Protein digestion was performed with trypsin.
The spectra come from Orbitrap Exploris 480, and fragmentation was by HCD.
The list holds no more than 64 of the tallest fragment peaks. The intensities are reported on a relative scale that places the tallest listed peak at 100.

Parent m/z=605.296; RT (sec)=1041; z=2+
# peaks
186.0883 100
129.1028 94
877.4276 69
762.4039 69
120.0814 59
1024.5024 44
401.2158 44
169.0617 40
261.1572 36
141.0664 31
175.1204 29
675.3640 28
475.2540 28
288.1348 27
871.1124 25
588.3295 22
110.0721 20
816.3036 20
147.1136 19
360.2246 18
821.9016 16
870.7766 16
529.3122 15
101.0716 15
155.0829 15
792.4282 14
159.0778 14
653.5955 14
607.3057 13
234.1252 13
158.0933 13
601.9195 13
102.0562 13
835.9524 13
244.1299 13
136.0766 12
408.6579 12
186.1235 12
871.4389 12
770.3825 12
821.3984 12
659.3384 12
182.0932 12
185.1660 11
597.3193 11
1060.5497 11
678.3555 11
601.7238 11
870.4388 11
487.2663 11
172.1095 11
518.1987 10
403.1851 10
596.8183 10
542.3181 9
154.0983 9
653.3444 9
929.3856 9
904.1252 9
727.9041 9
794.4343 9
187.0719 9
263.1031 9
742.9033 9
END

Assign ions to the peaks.
  120.0814 immonium F
  129.1028 y1-H2O+
  147.1136 y1+
  158.0933 a2+
  169.0617 b2-NH3+
  186.0883 b2+
  244.1299 y2-NH3+
  261.1572 y2+
  263.1031 internal FD
  360.2246 y3+
  403.1851 internal DSSL
  475.2540 y4+
  675.3640 y6+
  762.4039 y7+
  877.4276 y8+
  1024.5024 y9+

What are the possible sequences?
ANFDSSLDVNK
Match probability: 99%

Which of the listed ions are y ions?
y1, y2, y3, y4, y6, y7, y8 and y9.

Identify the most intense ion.
m/z 186.0883 corresponds to b2+, i.e. the first 2 residues (AN), charge 1+.

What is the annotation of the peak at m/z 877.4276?
m/z 877.4276: y8+, the last 8 residues (DSSLDVNK), charge 1+.